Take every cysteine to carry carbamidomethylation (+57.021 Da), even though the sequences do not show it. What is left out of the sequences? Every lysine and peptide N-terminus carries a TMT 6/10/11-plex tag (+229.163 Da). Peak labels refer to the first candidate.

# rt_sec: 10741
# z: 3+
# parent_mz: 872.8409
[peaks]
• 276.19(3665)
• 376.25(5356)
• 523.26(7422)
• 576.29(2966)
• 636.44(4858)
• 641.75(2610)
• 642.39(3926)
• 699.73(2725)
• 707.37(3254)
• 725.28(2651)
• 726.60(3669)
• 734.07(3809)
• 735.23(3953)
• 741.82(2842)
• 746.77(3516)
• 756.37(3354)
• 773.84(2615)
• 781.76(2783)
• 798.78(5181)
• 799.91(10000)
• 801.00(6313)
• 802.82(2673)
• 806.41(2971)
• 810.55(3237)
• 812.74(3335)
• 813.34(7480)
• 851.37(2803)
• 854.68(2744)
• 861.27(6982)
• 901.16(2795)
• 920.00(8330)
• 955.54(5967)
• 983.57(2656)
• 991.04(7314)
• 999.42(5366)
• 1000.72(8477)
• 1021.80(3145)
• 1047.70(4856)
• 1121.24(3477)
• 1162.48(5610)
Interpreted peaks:
m/z 376.25: y1 +K
m/z 523.26: y2 +M[+15.9949]
m/z 636.44: y3 +L
m/z 707.37: y4 +A
m/z 773.84: y12²⁺
m/z 813.34: b6
m/z 983.57: b8 +GI
m/z 642.39: b11²⁺ +SVI
m/z 741.82: b13²⁺ +AE
m/z 798.78: b14²⁺ +I
m/z 920.00: b16²⁺ +NE
m/z 955.54: b17²⁺ +A
m/z 991.04: b18²⁺ +A
m/z 1047.70: b19²⁺ +L
m/z 1121.24: b20²⁺ +M[+15.9949]
m/z 576.29: b10-H2O²⁺
Possible peptides:
  AGTILQGISVIAEINEAALM[+15.9949]K (confidence 90%)
PTMs: oxidation on M20
Formula: C110[13C]8H204N26[15N]2O35S
Monoisotopic mass: 2615.4974 Da
Precursor mass error: +1.3 ppm
Taxon: Paratrimastix pyriformis
Observed mass: 2615.501 Da
Order taken from the database: A1-Q6, G7-I8, V10-I11, A12-E13, N15-E16

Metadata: This sample is of Paratrimastix pyriformis origin. Sample conditions: material: cells; tmt channels: differential centrifugation subcellular fractions (LOPIT). Digestion enzyme: trypsin. The spectra come from Orbitrap Fusion, and fragmentation was by CID. Fragment m/z values are accurate only to about 0.5.